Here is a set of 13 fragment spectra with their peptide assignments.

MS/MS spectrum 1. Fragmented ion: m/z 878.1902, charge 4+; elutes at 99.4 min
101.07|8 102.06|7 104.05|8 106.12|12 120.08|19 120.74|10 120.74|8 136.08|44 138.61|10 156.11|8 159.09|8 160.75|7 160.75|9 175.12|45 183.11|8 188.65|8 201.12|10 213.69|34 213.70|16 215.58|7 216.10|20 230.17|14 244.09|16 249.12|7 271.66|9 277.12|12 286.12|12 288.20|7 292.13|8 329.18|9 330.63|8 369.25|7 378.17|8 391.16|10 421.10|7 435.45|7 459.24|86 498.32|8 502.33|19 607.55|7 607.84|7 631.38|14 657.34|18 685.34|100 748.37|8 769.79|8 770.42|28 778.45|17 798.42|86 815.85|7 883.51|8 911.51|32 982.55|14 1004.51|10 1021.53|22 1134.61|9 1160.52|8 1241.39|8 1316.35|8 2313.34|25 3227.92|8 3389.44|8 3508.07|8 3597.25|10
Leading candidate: (tmt)-NDPEILAMTNLVNSYQNNDINEFETILR (good)
Fragment ions: imm(Q) = 101.07, imm(E) = 102.06, imm(M) = 104.05, imm(F) = 120.08, imm(Y) = 136.08, y1 = 175.12, internal TN = 216.10, cleaved tag = 230.17, internal NE = 244.09, internal EF-CO = 249.12, internal EF = 277.12, y2 = 288.20, internal YQ = 292.13, internal TNL = 329.18, internal FET = 378.17, internal NEF = 391.16, b2 = 459.24, y4 = 502.33, y5 = 631.38, a4 = 657.34, b4 = 685.34, a5 = 770.42, y6 = 778.45, b5 = 798.42, a6 = 883.51, b6 = 911.51, b7 = 982.55, y8-NH3 = 1004.51, y8 = 1021.53, y9 = 1134.61

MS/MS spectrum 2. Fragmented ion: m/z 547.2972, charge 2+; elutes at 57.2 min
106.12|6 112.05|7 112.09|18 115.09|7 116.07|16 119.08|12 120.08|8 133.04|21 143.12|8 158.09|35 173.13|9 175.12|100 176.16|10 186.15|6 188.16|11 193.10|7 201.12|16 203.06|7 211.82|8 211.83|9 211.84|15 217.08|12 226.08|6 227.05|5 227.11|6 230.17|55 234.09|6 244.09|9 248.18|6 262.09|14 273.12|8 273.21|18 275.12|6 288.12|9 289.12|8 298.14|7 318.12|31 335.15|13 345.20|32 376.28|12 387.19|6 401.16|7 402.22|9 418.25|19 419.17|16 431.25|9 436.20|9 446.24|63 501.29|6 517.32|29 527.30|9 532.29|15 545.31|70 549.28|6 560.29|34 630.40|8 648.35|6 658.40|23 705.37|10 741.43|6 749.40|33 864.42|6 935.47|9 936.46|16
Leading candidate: (tmt)-DTVITC(cam)R (firm)
Fragment ions: imm(R-NH3) = 112.09, imm(C(cam)) = 133.04, y1-NH3 = 158.09, internal TV-CO = 173.13, y1 = 175.12, internal TV = 201.12, cleaved tag = 230.17, internal TC(cam)-CO = 234.09, internal TC(cam) = 262.09, y2-NH3 = 318.12, y2 = 335.15, b1 = 345.20, a2 = 418.25, y3-NH3 = 419.17, y3 = 436.20, b2 = 446.24, a3 = 517.32, b3-H2O = 527.30, b3 = 545.31, y4 = 549.28, a4 = 630.40, y5 = 648.35, b4 = 658.40, b5-H2O = 741.43, y6 = 749.40

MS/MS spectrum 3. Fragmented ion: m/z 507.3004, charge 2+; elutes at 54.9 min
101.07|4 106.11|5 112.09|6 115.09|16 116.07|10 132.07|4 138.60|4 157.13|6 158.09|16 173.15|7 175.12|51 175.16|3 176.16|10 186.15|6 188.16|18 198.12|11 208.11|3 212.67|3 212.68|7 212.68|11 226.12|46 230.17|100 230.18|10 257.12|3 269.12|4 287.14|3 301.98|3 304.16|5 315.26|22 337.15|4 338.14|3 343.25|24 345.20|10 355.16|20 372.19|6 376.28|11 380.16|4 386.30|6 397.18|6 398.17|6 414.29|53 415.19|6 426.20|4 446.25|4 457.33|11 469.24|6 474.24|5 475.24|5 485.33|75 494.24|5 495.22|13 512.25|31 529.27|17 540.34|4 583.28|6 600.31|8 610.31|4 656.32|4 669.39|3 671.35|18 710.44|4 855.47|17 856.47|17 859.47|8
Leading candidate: (tmt)-IAAPQER (firm)
Fragment ions: imm(Q) = 101.07, imm(R-NH3) = 112.09, y1-NH3 = 158.09, y1 = 175.12, internal PQ-CO = 198.12, internal PQ = 226.12, cleaved tag = 230.17, y2-NH3 = 287.14, y2 = 304.16, a1 = 315.26, internal PQE-H2O = 337.15, b1 = 343.25, internal PQE = 355.16, a2 = 386.30, b2 = 414.29, y3-NH3 = 415.19, internal APQE = 426.20, a3 = 457.33, b3 = 485.33, y4-NH3 = 512.25, y4 = 529.27, y5-NH3 = 583.28, y5 = 600.31, y6 = 671.35, b5 = 710.44

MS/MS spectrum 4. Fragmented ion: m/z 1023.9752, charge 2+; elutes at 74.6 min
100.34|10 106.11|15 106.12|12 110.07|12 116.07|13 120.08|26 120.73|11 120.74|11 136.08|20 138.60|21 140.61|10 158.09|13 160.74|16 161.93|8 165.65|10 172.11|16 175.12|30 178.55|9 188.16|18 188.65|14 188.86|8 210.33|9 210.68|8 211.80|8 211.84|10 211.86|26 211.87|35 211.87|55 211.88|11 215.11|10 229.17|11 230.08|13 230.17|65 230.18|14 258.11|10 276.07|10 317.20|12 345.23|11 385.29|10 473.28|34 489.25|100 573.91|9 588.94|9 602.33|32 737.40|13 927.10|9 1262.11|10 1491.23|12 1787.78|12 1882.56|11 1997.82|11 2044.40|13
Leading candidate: (tmt)-SGDIYSFGC(cam)NDEGALGR (good)
Fragment ions: imm(F) = 120.08, imm(Y) = 136.08, y1-NH3 = 158.09, y1 = 175.12, y2-NH3 = 215.11, cleaved tag = 230.17, internal EGA = 258.11, b1 = 317.20, y3 = 345.23, y5 = 473.28, b3 = 489.25

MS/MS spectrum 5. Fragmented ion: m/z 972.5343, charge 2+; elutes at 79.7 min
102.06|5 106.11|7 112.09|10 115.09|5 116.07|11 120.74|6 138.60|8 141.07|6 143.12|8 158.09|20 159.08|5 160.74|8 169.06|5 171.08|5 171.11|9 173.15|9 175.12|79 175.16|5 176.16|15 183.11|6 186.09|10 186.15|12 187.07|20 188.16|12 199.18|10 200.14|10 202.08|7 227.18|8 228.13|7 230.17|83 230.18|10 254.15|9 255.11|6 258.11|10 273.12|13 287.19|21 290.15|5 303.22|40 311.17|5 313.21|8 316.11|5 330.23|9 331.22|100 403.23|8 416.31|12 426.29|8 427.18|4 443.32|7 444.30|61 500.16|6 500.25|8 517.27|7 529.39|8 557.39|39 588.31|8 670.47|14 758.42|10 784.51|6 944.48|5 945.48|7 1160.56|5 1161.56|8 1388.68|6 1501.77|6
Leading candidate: (tmt)-TILLNSEGEAVANLDR (firm)
Fragment ions: imm(E) = 102.06, imm(R-NH3) = 112.09, internal AV-CO = 143.12, y1-NH3 = 158.09, internal EG-CO = 159.08, internal EG-H2O = 169.06, internal AV = 171.11, y1 = 175.12, internal AN = 186.09, internal EG = 187.07, internal IL-CO = 199.18, internal LN-CO = 200.14, internal NS = 202.08, internal IL = 227.18, internal LN = 228.13, cleaved tag = 230.17, internal GEA = 258.11, y2-NH3 = 273.12, y2 = 290.15, a1 = 303.22, internal EGE = 316.11, b1 = 331.22, y3 = 403.23, a2 = 416.31, b2-H2O = 426.29, b2 = 444.30, y4-NH3 = 500.25, y4 = 517.27, a3 = 529.39, b3 = 557.39, y5 = 588.31, b4 = 670.47, y7 = 758.42, b5 = 784.51, y9 = 944.48, y11 = 1160.56

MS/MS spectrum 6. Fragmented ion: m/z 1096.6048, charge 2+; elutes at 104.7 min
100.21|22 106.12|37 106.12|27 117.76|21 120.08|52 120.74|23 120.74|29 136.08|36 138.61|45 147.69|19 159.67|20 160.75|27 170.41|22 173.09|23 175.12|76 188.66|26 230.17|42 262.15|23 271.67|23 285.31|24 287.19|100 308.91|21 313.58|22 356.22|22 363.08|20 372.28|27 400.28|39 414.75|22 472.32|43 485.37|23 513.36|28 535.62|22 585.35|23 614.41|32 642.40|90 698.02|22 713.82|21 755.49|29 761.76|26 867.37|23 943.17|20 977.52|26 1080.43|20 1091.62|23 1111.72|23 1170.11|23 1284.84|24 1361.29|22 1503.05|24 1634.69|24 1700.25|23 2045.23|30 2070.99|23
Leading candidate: (tmt)-GLLEIISSAAEYEDVVVR (good)
Fragment ions: imm(Y) = 136.08, y1 = 175.12, cleaved tag = 230.17, b1 = 287.19, internal LLE = 356.22, a2 = 372.28, b2 = 400.28, y4 = 472.32, a3 = 485.37, b3 = 513.36, a4 = 614.41, b4 = 642.40, b5 = 755.49

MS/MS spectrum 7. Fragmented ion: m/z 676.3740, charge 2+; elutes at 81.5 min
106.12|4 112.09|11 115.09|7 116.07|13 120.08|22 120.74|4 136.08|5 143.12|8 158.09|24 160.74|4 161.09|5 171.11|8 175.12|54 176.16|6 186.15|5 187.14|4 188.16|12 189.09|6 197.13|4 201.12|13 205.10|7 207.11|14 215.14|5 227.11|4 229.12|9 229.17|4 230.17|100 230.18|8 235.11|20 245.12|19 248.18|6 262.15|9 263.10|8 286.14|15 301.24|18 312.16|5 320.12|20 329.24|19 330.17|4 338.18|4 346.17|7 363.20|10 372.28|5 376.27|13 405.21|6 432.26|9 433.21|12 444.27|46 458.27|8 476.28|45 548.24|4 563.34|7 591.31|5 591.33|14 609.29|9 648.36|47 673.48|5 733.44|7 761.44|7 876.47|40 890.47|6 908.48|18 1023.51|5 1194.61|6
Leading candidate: (tmt)-VDFGIDLTSR (firm)
Fragment ions: imm(R-NH3) = 112.09, imm(F) = 120.08, internal GI-CO = 143.12, y1-NH3 = 158.09, internal TS-CO = 161.09, internal GI = 171.11, y1 = 175.12, internal LT-CO = 187.14, internal TS = 189.09, internal LT-H2O = 197.13, internal ID-CO = 201.12, internal FG = 205.10, internal LT = 215.14, internal ID = 229.12, cleaved tag = 230.17, internal DF-CO = 235.11, y2-NH3 = 245.12, y2 = 262.15, internal DF = 263.10, internal GID = 286.14, a1 = 301.24, internal DLT-H2O = 312.16, internal DFG = 320.12, b1 = 329.24, internal DLT = 330.17, y3-NH3 = 346.17, y3 = 363.20, internal DFGI = 433.21, b2 = 444.27, y4-H2O = 458.27, y4 = 476.28, a3 = 563.34, y5 = 591.31, b3 = 591.33, b4 = 648.36, a5 = 733.44, b5 = 761.44, b6 = 876.47, y8-H2O = 890.47, y8 = 908.48, y9 = 1023.51

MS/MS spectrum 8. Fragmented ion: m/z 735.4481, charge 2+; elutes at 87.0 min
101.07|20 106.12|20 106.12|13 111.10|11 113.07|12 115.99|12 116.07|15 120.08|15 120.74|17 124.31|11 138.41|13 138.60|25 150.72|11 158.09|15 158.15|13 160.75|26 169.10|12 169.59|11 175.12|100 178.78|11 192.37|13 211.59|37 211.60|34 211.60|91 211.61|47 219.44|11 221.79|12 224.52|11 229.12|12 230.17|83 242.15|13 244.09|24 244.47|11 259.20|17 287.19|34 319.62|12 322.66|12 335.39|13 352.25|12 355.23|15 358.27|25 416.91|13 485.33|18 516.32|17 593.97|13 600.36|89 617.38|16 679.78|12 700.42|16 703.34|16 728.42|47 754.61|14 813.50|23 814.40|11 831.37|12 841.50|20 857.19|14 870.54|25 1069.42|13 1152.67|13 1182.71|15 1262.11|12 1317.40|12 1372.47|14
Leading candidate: (tmt)-GVVDQLILLDR (firm)
Fragment ions: imm(Q) = 101.07, y1-NH3 = 158.09, y1 = 175.12, cleaved tag = 230.17, a1 = 259.20, b1 = 287.19, internal QLI = 355.23, a2 = 358.27, b3 = 485.33, y4 = 516.32, b4 = 600.36, a5 = 700.42, b5 = 728.42, a6 = 813.50, b6 = 841.50, y7 = 870.54

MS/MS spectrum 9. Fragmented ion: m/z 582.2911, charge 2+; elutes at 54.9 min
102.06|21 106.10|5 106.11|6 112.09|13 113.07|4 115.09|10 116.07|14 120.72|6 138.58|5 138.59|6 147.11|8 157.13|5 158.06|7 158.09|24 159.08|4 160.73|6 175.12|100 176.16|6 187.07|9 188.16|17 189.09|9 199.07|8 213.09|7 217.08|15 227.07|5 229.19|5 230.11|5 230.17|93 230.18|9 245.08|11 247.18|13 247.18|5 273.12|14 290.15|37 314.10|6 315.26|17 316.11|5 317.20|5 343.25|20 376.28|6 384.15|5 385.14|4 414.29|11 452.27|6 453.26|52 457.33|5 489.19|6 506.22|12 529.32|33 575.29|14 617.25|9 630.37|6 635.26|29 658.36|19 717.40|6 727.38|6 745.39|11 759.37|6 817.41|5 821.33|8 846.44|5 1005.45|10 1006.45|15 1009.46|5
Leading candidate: (tmt)-LADESEDR (firm)
Fragment ions: imm(E) = 102.06, imm(R-NH3) = 112.09, y1-NH3 = 158.09, internal AD-CO = 159.08, y1 = 175.12, internal AD = 187.07, internal ES-CO = 189.09, internal ES-H2O = 199.07, internal ES = 217.08, internal DE-H2O = 227.07, cleaved tag = 230.17, internal DE = 245.08, y2-NH3 = 273.12, y2 = 290.15, a1 = 315.26, internal ADE = 316.11, b1 = 343.25, b2 = 414.29, y4-NH3 = 489.19, y4 = 506.22, b3 = 529.32, y5-H2O = 617.25, a4 = 630.37, y5 = 635.26, b4 = 658.36, a5 = 717.40, b5-H2O = 727.38, b5 = 745.39, y7 = 821.33

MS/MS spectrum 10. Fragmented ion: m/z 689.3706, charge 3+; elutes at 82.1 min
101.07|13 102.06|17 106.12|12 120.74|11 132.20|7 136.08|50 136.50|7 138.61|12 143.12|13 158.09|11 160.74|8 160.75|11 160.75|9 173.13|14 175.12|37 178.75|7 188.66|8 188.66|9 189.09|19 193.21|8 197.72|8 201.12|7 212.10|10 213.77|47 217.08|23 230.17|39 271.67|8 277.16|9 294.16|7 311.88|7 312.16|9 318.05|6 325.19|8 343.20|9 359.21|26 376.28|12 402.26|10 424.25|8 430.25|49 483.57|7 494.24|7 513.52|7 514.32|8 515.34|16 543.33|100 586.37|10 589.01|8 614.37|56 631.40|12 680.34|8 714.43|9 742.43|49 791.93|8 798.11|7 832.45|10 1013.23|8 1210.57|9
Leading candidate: (tmt)-EALAQISEYSEAGLTVR (good)
Fragment ions: imm(Q) = 101.07, imm(E) = 102.06, imm(Y) = 136.08, y1-NH3 = 158.09, internal IS-CO = 173.13, y1 = 175.12, internal SE-CO = 189.09, internal IS = 201.12, internal SE = 217.08, cleaved tag = 230.17, internal AGLT = 343.20, b1 = 359.21, a2 = 402.26, b2 = 430.25, a3 = 515.34, b3 = 543.33, a4 = 586.37, b4 = 614.37, a5 = 714.43, b5 = 742.43, y8 = 832.45

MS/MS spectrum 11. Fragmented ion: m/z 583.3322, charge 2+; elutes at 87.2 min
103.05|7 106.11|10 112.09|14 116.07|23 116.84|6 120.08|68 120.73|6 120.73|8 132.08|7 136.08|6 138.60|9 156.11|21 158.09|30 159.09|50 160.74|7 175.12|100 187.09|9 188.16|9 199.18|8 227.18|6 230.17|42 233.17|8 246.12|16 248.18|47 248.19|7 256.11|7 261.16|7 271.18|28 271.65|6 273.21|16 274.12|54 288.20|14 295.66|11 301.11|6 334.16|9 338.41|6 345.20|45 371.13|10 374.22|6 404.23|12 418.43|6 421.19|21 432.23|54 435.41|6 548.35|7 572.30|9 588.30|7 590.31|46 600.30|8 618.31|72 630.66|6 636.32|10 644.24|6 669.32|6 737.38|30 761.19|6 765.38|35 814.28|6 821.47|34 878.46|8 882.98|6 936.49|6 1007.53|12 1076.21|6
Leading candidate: (tmt)-DSWFLLR (firm)
Fragment ions: imm(R-NH3) = 112.09, imm(F) = 120.08, y1-NH3 = 158.09, imm(W) = 159.09, y1 = 175.12, internal LL-CO = 199.18, internal LL = 227.18, cleaved tag = 230.17, internal FL-CO = 233.17, internal SW-CO = 246.12, internal SW-H2O = 256.11, internal FL = 261.16, y2-NH3 = 271.18, internal SW = 274.12, y2 = 288.20, internal WF = 334.16, b1 = 345.20, a2 = 404.23, internal SWF = 421.19, b2 = 432.23, y4 = 548.35, a3 = 590.31, b3-H2O = 600.30, b3 = 618.31, a4 = 737.38, b4 = 765.38, y6 = 821.47, b5 = 878.46

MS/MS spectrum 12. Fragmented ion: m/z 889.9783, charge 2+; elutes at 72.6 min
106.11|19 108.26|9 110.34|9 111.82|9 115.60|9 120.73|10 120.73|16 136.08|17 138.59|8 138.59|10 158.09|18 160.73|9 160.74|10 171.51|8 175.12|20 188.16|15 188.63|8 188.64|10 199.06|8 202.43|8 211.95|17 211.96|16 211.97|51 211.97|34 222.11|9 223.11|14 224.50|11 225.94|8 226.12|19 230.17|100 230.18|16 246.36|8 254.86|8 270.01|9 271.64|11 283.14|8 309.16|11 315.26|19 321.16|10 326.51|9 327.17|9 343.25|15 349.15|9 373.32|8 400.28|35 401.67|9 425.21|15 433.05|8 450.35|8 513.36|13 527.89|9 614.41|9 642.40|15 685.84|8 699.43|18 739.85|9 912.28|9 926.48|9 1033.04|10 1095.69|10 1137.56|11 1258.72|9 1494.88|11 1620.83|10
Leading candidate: (tmt)-LGLEGPQTTVESYR (firm)
Fragment ions: imm(Y) = 136.08, y1-NH3 = 158.09, y1 = 175.12, cleaved tag = 230.17, internal GPQ = 283.14, internal PQT-H2O = 309.16, a1 = 315.26, y2-NH3 = 321.16, internal PQT = 327.17, b1 = 343.25, b2 = 400.28, y3 = 425.21, b3 = 513.36, a4 = 614.41, b4 = 642.40, b5 = 699.43, y10 = 1137.56

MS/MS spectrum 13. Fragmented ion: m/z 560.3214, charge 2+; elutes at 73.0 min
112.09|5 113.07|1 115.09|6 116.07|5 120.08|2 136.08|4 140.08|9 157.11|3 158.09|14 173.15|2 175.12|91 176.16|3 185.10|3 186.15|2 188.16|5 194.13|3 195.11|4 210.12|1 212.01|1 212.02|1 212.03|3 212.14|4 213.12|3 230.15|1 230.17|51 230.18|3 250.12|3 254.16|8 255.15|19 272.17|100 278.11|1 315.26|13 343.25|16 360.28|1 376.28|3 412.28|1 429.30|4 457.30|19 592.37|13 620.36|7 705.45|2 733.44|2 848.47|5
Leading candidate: (tmt)-LNYLDPR (firm)
Fragment ions: imm(R-NH3) = 112.09, imm(Y) = 136.08, y1-H2O = 157.11, y1-NH3 = 158.09, y1 = 175.12, cleaved tag = 230.17, internal NY-CO = 250.12, y2-H2O = 254.16, y2-NH3 = 255.15, y2 = 272.17, internal NY = 278.11, a1 = 315.26, b1 = 343.25, a2 = 429.30, b2 = 457.30, a3 = 592.37, b3 = 620.36, a4 = 705.45, b4 = 733.44, b5 = 848.47

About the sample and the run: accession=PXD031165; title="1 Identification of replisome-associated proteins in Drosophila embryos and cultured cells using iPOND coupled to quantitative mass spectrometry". Sample organism: Drosophila melanogaster. The sample: material: whole embryos; time: 3-5 h after egg laying (post-MZT); extract: iPOND streptavidin pull-down of EdU-labelled nascent chromatin; multiplexed conditions: EdU pulse and thymidine chase replicates. Proteins were cut into peptides with trypsin. Method used for fragmentation: HCD.